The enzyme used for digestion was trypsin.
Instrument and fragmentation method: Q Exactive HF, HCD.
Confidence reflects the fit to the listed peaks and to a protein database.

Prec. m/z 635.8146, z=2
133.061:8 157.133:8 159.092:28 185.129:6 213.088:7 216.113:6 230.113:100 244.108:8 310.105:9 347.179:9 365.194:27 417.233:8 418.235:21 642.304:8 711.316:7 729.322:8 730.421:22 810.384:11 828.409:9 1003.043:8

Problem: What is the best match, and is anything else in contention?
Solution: NIHYNSVVNPN (confidence 0.99)

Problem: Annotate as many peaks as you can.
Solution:
- 133.061: y1
- 213.088: y2-NH3
- 230.113: y2
- 347.179: b3-H2O
- 365.194: b3
- 642.304: b5
- 711.316: b6-H2O
- 729.322: b6
- 810.384: b7-H2O
- 828.409: b7